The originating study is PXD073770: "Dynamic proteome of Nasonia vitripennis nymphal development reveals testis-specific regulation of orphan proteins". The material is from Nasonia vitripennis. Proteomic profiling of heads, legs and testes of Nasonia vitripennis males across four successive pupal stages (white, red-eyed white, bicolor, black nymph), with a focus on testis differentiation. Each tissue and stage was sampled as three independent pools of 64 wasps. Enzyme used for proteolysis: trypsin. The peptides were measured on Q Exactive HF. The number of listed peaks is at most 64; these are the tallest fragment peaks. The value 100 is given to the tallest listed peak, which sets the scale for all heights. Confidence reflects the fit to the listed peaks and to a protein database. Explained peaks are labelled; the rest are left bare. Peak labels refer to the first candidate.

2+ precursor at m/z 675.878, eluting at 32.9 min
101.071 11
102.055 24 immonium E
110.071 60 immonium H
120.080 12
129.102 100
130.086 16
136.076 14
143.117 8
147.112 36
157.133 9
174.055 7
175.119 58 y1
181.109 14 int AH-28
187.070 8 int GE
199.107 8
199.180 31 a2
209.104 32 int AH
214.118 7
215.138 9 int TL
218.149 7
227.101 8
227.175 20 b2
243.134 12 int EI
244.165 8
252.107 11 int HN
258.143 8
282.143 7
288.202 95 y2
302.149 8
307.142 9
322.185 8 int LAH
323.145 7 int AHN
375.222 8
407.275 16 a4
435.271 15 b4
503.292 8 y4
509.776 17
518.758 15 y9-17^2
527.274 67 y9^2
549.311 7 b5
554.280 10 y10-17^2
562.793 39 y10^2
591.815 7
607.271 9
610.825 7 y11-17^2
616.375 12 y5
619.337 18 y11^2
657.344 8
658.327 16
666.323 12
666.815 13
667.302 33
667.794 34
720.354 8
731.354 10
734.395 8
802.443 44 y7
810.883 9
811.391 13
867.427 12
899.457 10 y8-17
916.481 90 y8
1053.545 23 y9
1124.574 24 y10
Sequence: LLAHNGEINTLR (prob. 99%)
Mods: none
Chemical formula: C58H99N19O18
Backbone bonds with an ion: 9 of 11
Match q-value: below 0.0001
Neutral mass: 1349.741 Da
Stretches of unproven order: G6-E7, N9-T10